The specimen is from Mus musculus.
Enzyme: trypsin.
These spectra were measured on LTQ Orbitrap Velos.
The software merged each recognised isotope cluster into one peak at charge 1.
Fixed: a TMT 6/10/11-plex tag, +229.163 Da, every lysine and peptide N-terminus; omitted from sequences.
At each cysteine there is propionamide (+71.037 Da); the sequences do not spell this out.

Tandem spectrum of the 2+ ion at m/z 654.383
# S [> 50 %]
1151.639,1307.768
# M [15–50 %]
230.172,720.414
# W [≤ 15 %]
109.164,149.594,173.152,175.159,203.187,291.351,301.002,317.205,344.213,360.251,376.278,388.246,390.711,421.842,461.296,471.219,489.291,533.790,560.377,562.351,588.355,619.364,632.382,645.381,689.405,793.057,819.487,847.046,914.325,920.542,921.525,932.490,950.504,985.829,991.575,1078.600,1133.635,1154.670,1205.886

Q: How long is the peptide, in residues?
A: Number of residues: 9.

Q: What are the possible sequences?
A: GTTLSGGQ[+0.9840]K - high

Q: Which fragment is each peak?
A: y1 +K = 376.278, y3 +GQ[+0.9840] = 562.351, y4 +G = 619.364, y6 +LS = 819.487, y7 +T = 920.542, b2 +GT = 388.246, b3 +T = 489.291, b5 +LS = 689.405, b8 +GGQ[+0.9840] = 932.490, a2 = 360.251, a3 = 461.296, precursor-H2O 2+ = 645.381, precursor = 1307.768, whole tag = 230.172

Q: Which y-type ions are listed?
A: y1, y3, y4, y6 and y7.